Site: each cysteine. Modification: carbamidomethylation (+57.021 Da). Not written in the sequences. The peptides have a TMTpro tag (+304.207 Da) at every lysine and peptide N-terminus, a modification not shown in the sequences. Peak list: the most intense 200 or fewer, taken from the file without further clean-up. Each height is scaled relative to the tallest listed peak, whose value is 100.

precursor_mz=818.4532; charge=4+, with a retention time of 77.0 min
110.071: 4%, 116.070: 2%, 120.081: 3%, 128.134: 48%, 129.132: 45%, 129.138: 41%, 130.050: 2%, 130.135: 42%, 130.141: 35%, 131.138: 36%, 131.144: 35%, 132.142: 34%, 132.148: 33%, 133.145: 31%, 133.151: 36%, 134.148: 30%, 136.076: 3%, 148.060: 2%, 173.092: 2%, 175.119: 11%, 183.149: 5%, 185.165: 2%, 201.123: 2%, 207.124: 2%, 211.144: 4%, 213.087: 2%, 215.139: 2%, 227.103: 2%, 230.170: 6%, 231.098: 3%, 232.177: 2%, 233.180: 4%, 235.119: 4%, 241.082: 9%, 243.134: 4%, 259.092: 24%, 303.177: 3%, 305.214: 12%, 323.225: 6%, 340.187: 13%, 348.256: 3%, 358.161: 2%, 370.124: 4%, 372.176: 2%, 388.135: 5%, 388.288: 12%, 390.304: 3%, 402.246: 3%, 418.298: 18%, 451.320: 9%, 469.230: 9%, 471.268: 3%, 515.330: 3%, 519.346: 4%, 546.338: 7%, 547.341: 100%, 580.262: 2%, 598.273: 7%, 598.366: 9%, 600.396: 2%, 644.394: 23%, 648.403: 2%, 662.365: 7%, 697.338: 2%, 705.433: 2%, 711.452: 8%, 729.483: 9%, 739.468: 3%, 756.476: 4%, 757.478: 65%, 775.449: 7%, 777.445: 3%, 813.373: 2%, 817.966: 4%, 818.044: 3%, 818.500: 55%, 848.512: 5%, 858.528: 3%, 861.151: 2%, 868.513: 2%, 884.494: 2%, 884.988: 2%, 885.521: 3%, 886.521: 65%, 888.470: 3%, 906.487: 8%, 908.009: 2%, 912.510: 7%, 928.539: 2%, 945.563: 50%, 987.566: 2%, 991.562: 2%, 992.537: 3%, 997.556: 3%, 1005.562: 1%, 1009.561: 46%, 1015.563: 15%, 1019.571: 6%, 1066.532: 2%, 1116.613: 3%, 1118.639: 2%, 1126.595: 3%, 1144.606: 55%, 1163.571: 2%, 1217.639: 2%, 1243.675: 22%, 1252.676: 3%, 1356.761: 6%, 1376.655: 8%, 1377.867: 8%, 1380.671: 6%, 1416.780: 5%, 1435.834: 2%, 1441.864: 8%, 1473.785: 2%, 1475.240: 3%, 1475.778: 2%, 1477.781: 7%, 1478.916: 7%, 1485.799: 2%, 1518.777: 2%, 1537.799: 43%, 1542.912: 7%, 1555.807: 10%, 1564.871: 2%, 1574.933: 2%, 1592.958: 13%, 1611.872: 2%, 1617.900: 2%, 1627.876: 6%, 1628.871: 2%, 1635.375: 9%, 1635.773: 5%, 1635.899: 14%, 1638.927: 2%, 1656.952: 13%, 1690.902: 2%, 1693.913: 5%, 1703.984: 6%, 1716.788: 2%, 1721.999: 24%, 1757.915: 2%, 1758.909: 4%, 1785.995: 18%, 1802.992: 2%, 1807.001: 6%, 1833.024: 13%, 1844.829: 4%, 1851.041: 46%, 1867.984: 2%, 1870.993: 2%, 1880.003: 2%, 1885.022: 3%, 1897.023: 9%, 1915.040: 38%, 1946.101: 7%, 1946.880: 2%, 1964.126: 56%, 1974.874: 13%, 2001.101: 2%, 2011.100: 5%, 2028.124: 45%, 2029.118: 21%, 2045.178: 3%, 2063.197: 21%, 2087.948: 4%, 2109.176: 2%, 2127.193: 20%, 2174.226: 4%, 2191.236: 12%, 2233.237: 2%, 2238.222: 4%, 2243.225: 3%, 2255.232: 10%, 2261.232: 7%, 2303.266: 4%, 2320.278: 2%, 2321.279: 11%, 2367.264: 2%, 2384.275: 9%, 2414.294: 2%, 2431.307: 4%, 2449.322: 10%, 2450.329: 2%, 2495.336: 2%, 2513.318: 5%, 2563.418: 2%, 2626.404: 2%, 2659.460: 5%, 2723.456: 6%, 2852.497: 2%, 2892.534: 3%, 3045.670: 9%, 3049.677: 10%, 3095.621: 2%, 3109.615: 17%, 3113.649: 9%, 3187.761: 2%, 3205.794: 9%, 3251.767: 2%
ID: LEPLEEEVIEENTKPHIM[+15.9949]LVQR
Assignment confidence: 99%
Modifications: oxidation on M18 | Calculated mass: 3269.7827 Da | Mass error: +0.3 ppm | Share of listed intensity explained: 74% | Backbone bonds with an ion: 21 of 21 | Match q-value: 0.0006 | Protein: N-terminal EF-hand calcium-binding protein 1 (Necab1, Q9ESB5) | Protein's organism: Rattus norvegicus | Observed mass: 3269.784 Da
Peaks accounted for: imm(H) at 110.071, reporter ion at 128.134, reporter ion at 129.132, reporter ion at 129.138, reporter ion at 130.135, reporter ion at 130.141, reporter ion at 131.138, reporter ion at 131.144, reporter ion at 132.142, reporter ion at 132.148, reporter ion at 133.145, reporter ion at 133.151, reporter ion at 134.148, y1 at 175.119, internal PL-CO at 183.149, internal PH-CO at 207.124, internal PL at 211.144, internal LE-CO at 215.139, internal EP at 227.103, internal EE-CO at 231.098, internal PH at 235.119, internal EE-H2O at 241.082, internal LE at 243.134, internal EE at 259.092, y2 at 303.177, tag ion at 305.214, internal EPL at 340.187, internal EEV at 358.161, internal EEE-H2O at 370.124, internal LEE at 372.176, internal EEE at 388.135, a1 at 390.304, y3 at 402.246, b1 at 418.298, internal EPLE at 469.230, y4 at 515.330, a2 at 519.346, b2 at 547.341, internal PLEEE at 598.273, y5-CH4SO at 598.366, b3 at 644.394, internal NTK at 648.403, y5 at 662.365, internal PLEEEV at 697.338, y6-CH4SO at 711.452, a4 at 729.483, b4-H2O at 739.468, b4 at 757.478, y6 at 775.449, internal ENTK at 777.445, y7-CH4SO at 848.512, a5 at 858.528, b5-H2O at 868.513, y12-H2O(2+) at 884.494, y12-NH3(2+) at 884.988, b5 at 886.521, y7 at 912.510, y8-CH4SO at 945.563, a6 at 987.566, y8-NH3 at 992.537, b6-H2O at 997.556, y14-H2O(2+) at 1005.562, y8 at 1009.561, b6 at 1015.563, a7 at 1116.613, b7-H2O at 1126.595, b7 at 1144.606, b8 at 1243.675, b9 at 1356.761, y9-CH4SO at 1377.867, y9 at 1441.864, y10-CH4SO at 1478.916, b10 at 1485.799, y10 at 1542.912, y11-CH4SO at 1592.958, p(2+) at 1635.899, y11 at 1656.952, y12-CH4SO at 1721.999, y12 at 1785.995, y13-CH4SO at 1851.041, y13-H2O at 1897.023, y13 at 1915.040, y14-CH4SO at 1964.126, y14-NH3 at 2011.100, y14 at 2028.124, y14 isotope at 2029.118, y15-CH4SO at 2063.197, y15-H2O at 2109.176, y15 at 2127.193, y16-H2O at 2238.222, y17-CH4SO at 2321.279, y17-H2O at 2367.264, y18-CH4SO at 2450.329, y19-CH4SO at 2563.418

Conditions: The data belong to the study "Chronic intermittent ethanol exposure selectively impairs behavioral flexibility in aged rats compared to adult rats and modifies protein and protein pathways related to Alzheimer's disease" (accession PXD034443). Sample: Rattus norvegicus. Conditions of this sample: material: hippocampus; time: aged (70 weeks old at start); tmt mix: ethanol gavage and water gavage rats; fraction: 19. The protease used was trypsin. Instrument: Q Exactive HF.